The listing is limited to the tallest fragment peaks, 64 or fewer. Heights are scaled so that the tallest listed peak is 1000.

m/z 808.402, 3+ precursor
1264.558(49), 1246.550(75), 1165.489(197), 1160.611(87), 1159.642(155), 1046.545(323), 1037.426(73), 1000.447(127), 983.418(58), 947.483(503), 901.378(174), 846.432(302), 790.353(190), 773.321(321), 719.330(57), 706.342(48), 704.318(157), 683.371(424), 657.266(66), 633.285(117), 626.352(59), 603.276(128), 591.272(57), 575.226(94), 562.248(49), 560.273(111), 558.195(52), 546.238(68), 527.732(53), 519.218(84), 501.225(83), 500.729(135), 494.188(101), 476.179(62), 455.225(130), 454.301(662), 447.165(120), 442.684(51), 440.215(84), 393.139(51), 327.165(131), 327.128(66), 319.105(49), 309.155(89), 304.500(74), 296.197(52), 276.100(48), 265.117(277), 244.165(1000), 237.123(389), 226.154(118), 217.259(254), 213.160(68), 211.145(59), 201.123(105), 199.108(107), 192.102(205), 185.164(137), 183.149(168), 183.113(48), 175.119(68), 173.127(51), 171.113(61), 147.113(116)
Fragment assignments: y1 147.113; int. TP-CO 171.113; int. VT-CO 173.127; int. VT-H2O 183.113; int. PI-CO 183.149; int. VL-CO 185.164; int. TP 199.108; int. VT 201.123; int. PI 211.145; int. VL 213.160; y2-H2O 226.154; a2 237.123; y2 244.165; b2 265.117; int. M(+15.99)Q 276.100; int. PTQ-H2O 309.155; int. GNM(+15.99) 319.105; int. GGDP 327.128; int. PTQ 327.165; int. YGGD 393.139; int. QGNM(+15.99) 447.165; y4 454.301; int. PTQQ 455.225; b5 591.272; y6 626.352; y7 683.371; b6 719.330; y8 846.432; y9 947.483; b9 1037.426; y10 1046.545; y11 1159.642; b10 1165.489; b11-H2O 1246.550; b11 1264.558
Peptide: YTPTQQGNM(+15.99)QVLVTYGGDPIPK, 99%
Formula: C107H167N27O35S
Matched intensity: 67%
Source protein: Filamin-B (FLNB, O75369)
Species: Homo sapiens
Neutral mass: 2422.184 Da
Order not fixed by the main ion series: Y1-T2, P3-Q5, G7-M9, G17-D18, P19-I20

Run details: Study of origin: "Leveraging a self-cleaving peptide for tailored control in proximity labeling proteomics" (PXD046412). The specimen is from Homo sapiens. Sample details: material: cells; extract: streptavidin pull-down of biotinylated proteins. Digestion: trypsin. The spectra were recorded on Q Exactive HF. Fragment peaks have been charge-reduced to 1+ wherever their charge could be determined.